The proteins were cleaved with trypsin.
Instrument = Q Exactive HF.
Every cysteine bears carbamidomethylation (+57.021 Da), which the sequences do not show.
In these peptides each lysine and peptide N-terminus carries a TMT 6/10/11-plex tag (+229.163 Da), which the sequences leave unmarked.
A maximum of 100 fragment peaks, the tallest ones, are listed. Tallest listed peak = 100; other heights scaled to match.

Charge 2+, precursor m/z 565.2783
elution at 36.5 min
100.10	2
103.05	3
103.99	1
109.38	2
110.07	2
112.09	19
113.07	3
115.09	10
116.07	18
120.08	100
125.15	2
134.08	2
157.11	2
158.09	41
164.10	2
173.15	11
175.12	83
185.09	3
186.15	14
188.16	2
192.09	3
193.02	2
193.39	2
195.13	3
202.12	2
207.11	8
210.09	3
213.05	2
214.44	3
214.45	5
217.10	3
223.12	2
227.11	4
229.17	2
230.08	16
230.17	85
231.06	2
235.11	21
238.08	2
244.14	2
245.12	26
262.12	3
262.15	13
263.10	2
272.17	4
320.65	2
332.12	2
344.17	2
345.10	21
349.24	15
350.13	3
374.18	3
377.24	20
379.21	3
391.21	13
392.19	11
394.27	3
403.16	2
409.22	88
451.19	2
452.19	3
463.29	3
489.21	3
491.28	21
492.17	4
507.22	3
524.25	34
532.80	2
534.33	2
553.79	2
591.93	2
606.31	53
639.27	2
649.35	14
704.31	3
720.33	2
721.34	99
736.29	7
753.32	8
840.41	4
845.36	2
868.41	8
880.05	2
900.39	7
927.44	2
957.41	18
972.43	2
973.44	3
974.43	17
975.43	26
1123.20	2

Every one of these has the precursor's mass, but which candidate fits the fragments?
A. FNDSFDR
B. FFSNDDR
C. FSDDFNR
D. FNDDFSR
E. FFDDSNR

It's D: FNDDFSR.

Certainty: 99%
Peak identities:
Imm-R-17	112.09
Imm-F	120.08
y1-18	157.11
y1-17	158.09
y1	175.12
FS-28 internal	207.11
FS-18 internal	217.10
ND internal	230.08
cleaved tag	230.17
DD internal	231.06
FS internal	235.11
y2-18	244.14
y2-17	245.12
y2	262.15
DF internal	263.10
DFS-18 internal	332.12
NDD internal	345.10
a1	349.24
DFS internal	350.13
b1	377.24
y3-18	391.21
y3-17	392.19
y3	409.22
a2	463.29
b2	491.28
NDDF internal	492.17
y4-17	507.22
y4	524.25
b3	606.31
y5	639.27
b4-17	704.31
b4	721.34
y6-17	736.29
y6	753.32
a5	840.41
b5	868.41